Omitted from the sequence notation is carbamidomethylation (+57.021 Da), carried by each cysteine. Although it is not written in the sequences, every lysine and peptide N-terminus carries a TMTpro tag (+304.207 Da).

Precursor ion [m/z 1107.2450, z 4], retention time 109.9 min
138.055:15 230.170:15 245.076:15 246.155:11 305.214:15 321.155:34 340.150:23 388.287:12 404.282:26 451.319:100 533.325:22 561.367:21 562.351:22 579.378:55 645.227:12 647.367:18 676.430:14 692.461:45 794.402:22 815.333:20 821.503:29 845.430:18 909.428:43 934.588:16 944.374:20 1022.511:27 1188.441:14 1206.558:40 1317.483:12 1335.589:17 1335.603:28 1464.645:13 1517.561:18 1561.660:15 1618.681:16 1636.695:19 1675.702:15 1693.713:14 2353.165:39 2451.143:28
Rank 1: VENM[+15.9949]DIS[+79.9663]DEEDGGALPPGS[+79.9663]PEGLEEDEAELELQK
Confidence in the match: 0.99
Calculated monoisotopic mass: 4424.9517 Da | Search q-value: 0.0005 | Source protein: U4/U6.U5 tri-snRNP-associated protein 1 (Sart1, Q9Z315) | Location: 474-507 | Taxon: Mus musculus | Neutral mass: 4424.951 Da | Order not fixed by the main ion series: S7-L15, P16-E29
Fragment assignments: {"y1+ +K": 451.319, "y2+ +Q": 579.378, "y3+ +L": 692.461, "y4+ +E": 821.503, "y5+ +L": 934.588, "y19+": 2451.143, "b1+ +V": 404.282, "b2+ +E": 533.325, "b3+ +N": 647.367, "b4+ +M[+15.9949]": 794.402, "b5+ +D": 909.428, "b6+ +I": 1022.511, "y2-H2O+": 561.367, "y2-NH3+": 562.351, "y19-H3PO4+": 2353.165, "b5-CH4SO+": 845.430, "b8-H3PO4+": 1206.558, "b9-H3PO4+": 1335.603, "b10-H3PO4+": 1464.645, "b12-H3PO4+": 1636.695, "b13-H3PO4+": 1693.713, "internal-DE": 245.076, "internal-PPGS[+79.9663]PE": 645.227, "cleaved tag": 305.214}

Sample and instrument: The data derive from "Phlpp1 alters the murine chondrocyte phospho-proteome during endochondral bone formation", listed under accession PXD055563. The sample comes from Mus musculus. Conditions of this sample: material: chondrocytes; extract: phosphopeptide enriched (Fe-NTA); fraction: 12. The peptides result from digestion with trypsin. Acquisition instrument: Orbitrap Fusion Lumos.